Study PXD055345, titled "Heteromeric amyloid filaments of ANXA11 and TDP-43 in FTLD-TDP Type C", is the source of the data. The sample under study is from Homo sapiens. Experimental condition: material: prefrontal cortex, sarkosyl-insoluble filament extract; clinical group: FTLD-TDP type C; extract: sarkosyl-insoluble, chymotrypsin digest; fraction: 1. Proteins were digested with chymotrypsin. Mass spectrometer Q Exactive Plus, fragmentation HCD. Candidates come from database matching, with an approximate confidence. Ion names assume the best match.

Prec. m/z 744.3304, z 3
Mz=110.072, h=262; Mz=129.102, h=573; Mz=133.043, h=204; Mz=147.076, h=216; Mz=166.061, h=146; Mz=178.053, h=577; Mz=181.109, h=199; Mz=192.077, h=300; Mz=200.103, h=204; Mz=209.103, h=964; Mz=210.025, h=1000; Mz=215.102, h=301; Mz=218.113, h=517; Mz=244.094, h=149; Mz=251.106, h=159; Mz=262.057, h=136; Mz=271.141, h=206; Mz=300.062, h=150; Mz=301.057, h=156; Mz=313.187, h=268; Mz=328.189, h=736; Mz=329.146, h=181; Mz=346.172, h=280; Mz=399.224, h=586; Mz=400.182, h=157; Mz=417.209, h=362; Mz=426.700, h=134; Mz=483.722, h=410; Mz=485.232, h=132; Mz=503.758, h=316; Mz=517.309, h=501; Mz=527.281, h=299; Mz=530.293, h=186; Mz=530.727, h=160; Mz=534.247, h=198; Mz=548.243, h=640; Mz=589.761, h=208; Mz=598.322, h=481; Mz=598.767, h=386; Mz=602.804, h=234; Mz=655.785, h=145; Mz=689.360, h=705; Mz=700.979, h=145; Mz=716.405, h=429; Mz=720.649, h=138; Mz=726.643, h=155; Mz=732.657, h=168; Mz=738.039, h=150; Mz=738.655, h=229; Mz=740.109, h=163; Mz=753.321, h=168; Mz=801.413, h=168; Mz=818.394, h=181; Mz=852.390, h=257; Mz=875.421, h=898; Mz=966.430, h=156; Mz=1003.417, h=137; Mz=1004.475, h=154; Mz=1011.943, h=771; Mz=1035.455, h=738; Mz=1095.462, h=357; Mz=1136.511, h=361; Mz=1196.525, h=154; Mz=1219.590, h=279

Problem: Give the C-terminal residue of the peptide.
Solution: Leucine or isoleucine, written L/I.

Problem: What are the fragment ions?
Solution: y5 517.31; y7 +GD 689.36; y8 +E 818.39; y9 +G 875.42; y10 +C(+57.02) 1035.46; y11 +T 1136.51; y19++ 1011.94; y20+++ +H 720.65; b2 +AH 209.10; b7 753.32; b8 +V 852.39; b8++ 426.70; b9 +N 966.43; b9++ 483.72; b10 +E 1095.46; b10++ 548.24; b11 +T 1196.53; b11++ 598.77; y19-NH3++ 1003.42; b11-H2O++ 589.76; a2 181.11; parent-NH3+++ 738.66; int. NE 244.09; imm. H 110.07; imm. C(cam) 133.04

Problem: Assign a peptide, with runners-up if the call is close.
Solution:
1) AHGSRDEVNETC(+57.02)GEGDGRTAL - 0.99